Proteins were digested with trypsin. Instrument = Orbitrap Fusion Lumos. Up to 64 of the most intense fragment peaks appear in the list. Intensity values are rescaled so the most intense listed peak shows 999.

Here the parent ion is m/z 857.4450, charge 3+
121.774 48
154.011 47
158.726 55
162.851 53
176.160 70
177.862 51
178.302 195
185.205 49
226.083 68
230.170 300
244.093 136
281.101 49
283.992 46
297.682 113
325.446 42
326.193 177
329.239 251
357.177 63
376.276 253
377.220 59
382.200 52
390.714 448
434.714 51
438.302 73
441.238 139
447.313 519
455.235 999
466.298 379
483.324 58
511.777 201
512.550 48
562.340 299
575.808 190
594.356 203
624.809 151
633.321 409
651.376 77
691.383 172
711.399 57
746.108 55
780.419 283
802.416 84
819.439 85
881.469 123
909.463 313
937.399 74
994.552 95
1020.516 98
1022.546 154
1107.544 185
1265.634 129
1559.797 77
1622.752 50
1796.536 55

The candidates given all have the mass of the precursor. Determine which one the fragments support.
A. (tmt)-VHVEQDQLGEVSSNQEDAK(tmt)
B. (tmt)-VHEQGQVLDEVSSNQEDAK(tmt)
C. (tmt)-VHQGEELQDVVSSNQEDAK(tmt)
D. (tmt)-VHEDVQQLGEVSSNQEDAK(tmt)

The answer is C, (tmt)-VHQGEELQDVVSSNQEDAK(tmt).

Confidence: 99%
Peak annotations: 230.170 [whole tag], 244.093 [QD internal], 297.682 [b3^2], 326.193 [b4^2], 329.239 [b1], 357.177 [LQD internal], 376.276 [y1], 382.200 [b5-NH3^2], 390.714 [b5^2], 438.302 [a2], 447.313 [y2], 455.235 [b6^2], 466.298 [b2], 511.777 [b7^2], 562.340 [y3], 575.808 [b8^2], 594.356 [b3], 624.809 [b9-NH3^2], 633.321 [b9^2], 651.376 [b4], 691.383 [y4], 780.419 [b5], 802.416 [y5-NH3], 819.439 [y5], 881.469 [a6], 909.463 [b6], 994.552 [a7], 1020.516 [y7], 1022.546 [b7], 1107.544 [y8], 1265.634 [b9]